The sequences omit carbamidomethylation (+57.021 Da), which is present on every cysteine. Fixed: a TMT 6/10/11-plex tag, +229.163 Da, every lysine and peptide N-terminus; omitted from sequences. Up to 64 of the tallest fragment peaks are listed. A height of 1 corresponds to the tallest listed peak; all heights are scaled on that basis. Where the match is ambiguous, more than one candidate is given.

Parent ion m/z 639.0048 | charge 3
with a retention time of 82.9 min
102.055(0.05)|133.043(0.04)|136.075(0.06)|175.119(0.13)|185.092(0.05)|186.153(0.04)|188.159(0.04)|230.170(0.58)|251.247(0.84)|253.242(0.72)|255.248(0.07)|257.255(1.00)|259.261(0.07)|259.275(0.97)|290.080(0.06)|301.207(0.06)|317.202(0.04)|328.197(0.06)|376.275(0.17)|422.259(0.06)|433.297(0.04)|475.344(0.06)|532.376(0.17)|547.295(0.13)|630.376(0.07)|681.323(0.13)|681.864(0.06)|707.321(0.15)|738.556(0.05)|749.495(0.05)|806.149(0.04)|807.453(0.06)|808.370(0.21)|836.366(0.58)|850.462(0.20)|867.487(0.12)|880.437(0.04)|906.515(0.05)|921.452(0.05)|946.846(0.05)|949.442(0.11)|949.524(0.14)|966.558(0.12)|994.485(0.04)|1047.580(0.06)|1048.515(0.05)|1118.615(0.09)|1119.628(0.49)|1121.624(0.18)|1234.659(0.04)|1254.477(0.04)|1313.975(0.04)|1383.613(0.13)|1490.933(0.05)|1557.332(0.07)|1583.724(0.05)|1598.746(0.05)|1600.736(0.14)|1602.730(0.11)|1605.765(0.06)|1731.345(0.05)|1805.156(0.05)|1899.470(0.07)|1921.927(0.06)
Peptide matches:
* STECEIVGYDKR (prob. 99%)
Molecular formula: C76[13C]8H137N19[15N]2O27S
Monoisotopic mass: 1913.9923 Da
Precursor mass error: +0.2 ppm
Matched intensity: 32%
Bonds covered: 8 of 11
Protein: Elongation factor Tu, mitochondrial (MGAL_10B052720, A0A8B6EGY0)
Neutral mass: 1913.993 Da
Order not shown by the fragments: T2-E3, G8-D10
Annotation:
- 230.17: tag ion
- 836.37: b5
- 808.37: a5
- 850.46: y5-NH3
- 532.38: y2
- 707.32: b4
- 949.52: y6-NH3
- 547.30: b3
- 1383.61: b10
- 175.12: y1
- 867.49: y5
- 966.56: y6
- 949.44: b6
- 630.38: y3-NH3
- 136.08: Imm-Y
- 921.45: a6
- 102.06: Imm-E
- 1048.52: b7
- 317.20: b1
- 133.04: Imm-C(cam)

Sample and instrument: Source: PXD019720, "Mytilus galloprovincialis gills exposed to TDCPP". The sample material stems from Mytilus galloprovincialis. Sample conditions: run type: fraction series; material: gills; mixed conditions: control, solvent control (acetone) and TDCPP 10 µg/L at 7 and 28 days; extract: high pH reversed-phase peptide fraction; fraction: fraction 3. The proteins had been digested by trypsin. The instrument used was LTQ Orbitrap Elite.